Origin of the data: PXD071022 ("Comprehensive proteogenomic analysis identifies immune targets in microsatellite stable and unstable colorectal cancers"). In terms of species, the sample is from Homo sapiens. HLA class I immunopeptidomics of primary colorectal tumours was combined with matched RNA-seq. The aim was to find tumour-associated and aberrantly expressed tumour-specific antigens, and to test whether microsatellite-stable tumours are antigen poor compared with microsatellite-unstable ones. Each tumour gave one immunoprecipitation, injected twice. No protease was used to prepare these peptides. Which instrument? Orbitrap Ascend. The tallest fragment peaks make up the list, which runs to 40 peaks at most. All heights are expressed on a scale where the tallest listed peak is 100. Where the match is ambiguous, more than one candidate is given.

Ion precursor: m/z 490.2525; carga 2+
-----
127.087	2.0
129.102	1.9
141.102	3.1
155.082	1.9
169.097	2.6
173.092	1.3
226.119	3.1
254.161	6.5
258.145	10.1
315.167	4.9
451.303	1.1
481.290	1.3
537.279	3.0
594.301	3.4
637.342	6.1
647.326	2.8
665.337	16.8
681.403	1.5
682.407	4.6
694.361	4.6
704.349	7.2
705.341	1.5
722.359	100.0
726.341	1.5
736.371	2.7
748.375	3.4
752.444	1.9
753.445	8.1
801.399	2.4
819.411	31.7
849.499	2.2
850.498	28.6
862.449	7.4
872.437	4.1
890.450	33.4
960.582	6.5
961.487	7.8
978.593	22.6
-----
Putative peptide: RPGPEGAGPAA (very strong)
PTMs: none
Calculated monoisotopic mass: 978.4883 Da
Backbone bonds with an ion: 7 of 10
Protein match: Krueppel-like factor 16 (KLF16, Q9BXK1)
Measured neutral mass: 978.490 Da
Order taken from the database: R1-P2, G3-E5
What each peak is: 258.145 (y3); 315.167 (y4); 726.341 (y9); 254.161 (b2); 537.279 (b5); 594.301 (b6); 665.337 (b7); 722.359 (b8); 819.411 (b9); 890.450 (b10); 647.326 (b7-H2O); 704.349 (b8-H2O); 801.399 (b9-H2O); 872.437 (b10-H2O); 637.342 (a7); 694.361 (a8); 862.449 (a10); 127.087 (internal PG-CO); 141.102 (internal PA-CO); 155.082 (internal PG); 169.097 (internal PA); 226.119 (internal AGP)